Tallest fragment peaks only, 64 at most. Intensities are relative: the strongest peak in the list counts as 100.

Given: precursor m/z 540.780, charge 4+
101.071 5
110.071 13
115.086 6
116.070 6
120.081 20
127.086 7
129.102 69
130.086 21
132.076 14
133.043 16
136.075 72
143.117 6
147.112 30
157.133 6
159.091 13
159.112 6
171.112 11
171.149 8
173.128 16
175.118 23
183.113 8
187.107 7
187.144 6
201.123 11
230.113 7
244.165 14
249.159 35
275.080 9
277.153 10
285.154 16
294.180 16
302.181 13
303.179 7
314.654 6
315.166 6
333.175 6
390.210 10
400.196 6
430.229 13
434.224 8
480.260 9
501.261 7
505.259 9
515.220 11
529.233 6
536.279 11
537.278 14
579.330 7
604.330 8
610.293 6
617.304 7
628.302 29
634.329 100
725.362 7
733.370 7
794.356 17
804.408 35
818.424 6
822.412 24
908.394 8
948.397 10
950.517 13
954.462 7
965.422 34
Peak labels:
mz,ion
101.071,immonium Q
110.071,immonium H
129.102,y1-H2O
130.086,y1-NH3
147.112,y1
201.123,a2
314.654,b5++
315.166,y6++
333.175,y3
430.229,y4
501.261,y5
515.220,internal-DRQD
536.279,parent-H2O++++
610.293,b5-H2O
628.302,b5
725.362,b6
804.408,b7-H2O
822.412,b7
954.462,y9
Match: LDRQDPPSVVVTSHQAPGEK (confidence 90%)
Mods: none
Share of listed intensity explained: 32%
Cleavages seen: 9 of 19
Species: Homo sapiens
Order not fixed by the main ion series: L1-D5, S8-V11, T12-H14, G18-E19

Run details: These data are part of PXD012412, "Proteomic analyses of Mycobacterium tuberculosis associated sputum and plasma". The study covers Mycobacterium tuberculosis and Homo sapiens. The sample: extract: FASP tryptic digest. Enzyme used for proteolysis: trypsin. Instrument: Q Exactive; fragmentation: HCD.